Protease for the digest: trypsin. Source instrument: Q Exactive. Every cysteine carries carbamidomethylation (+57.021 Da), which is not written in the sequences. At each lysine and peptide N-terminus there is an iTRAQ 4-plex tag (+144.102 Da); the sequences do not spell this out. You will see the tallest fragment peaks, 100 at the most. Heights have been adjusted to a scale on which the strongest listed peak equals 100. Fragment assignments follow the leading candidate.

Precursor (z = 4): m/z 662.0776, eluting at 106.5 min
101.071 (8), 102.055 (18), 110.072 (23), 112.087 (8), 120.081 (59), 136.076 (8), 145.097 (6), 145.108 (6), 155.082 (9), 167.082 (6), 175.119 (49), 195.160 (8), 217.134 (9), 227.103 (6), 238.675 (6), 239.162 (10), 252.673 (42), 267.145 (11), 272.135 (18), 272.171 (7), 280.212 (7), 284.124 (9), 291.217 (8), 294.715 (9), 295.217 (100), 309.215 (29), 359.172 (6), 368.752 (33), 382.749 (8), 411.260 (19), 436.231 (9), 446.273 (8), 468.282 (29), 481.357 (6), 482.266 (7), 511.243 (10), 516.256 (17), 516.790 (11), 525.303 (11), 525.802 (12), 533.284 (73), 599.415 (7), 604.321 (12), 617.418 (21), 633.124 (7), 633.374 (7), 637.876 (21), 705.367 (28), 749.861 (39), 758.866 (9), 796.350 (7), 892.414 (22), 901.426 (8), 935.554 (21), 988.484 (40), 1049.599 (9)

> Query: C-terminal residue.
Arginine [R].

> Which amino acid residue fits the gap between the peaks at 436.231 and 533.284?
A difference of 97.053 is observed; it matches proline (P), residue mass 97.053.

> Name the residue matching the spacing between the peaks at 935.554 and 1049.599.
The spacing comes out at 114.045. That corresponds to asparagine (N), residue mass 114.043.

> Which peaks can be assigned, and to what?
y1 +R	175.12
y3 +FN	436.23
y4 +P	533.28
y4²⁺	267.15
y5 +A	604.32
y6 +T	705.37
y9 +PGE	988.48
b2²⁺ +KS	252.67
b3 +I	617.42
b3²⁺	309.22
b4²⁺ +F	382.75
b5²⁺ +G	411.26
b6 +N	935.55
b6²⁺	468.28
b7 +N	1049.60
b7²⁺	525.30
y2-NH3	272.14
y4-NH3	516.26
y14-H3PO4²⁺	749.86
y17-H3PO4²⁺	892.41
b3-H2O	599.42
b7-NH3²⁺	516.79
PG internal	155.08
PGE internal	284.12
PFN internal	359.17
imm(E)	102.06
imm(R-NH3)	112.09
imm(F)	120.08
tag ion	145.11
b7²⁺ 13C	525.80

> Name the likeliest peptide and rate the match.
* KSIFGNNPGRMS[Phospho]PGETAPFNR, probability 99%

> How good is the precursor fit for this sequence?
Calculated m/z 662.0779 implies an error of -0.5 ppm.

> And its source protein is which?
1-phosphatidylinositol 4,5-bisphosphate phosphodiesterase epsilon-1 (Plce1, Q8K4S1), residues 1679 to 1699.

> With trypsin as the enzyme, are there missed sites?
Yes, 2; the enzyme did not cut after K1 and R10.